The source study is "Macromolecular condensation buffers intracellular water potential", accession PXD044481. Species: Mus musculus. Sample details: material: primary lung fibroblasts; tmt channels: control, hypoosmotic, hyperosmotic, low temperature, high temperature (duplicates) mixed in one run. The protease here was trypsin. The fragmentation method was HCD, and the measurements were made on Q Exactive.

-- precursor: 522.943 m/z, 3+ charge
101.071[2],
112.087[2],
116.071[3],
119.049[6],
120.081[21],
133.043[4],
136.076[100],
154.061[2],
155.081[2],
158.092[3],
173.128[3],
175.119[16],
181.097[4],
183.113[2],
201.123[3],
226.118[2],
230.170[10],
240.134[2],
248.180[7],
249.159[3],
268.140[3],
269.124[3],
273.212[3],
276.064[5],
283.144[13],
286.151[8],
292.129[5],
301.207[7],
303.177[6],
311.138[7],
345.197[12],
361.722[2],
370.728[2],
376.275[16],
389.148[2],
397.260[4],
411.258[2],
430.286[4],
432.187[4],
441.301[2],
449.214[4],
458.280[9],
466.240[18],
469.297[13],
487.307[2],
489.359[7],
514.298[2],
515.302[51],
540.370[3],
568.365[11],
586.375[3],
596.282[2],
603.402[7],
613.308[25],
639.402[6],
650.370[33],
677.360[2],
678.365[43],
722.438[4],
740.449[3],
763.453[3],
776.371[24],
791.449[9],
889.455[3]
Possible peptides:
#1 (+229.16)-DLGYIYFYQR (very high)
Formula: C73[13C]4H108N15[15N]O19
Share of listed intensity explained: 74%
Backbone bonds with an ion: 9 of 9
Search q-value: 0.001
Protein's organism: Mus musculus
Measured neutral mass: 1565.807 Da
Order taken from the database: none
Assignments: y1 175.12, y2 303.18, y3 466.24, y4 613.31, y5 776.37, y6 889.46, b1 345.20, b2 458.28, b3 515.30, b4 678.37, b5 791.45, y1-NH3 158.09, y2-NH3 286.15, y3-NH3 449.21, y4-NH3 596.28, a2 430.29, a3 487.31, a4 650.37, a5 763.45, int YF-CO 283.14, int YQ 292.13, int YF 311.14, Q immonium 101.07, R-NH3 immonium 112.09, F immonium 120.08, Y immonium 136.08, intact tag 230.17
Likely also present: (+229.16)-APAVATVGSIC(+57.02)DLNLK(+229.16) [z=4] - y1 376.28, b3 469.30, y2 489.36, b4 568.37, y3 603.40, b5 639.40, b6 740.45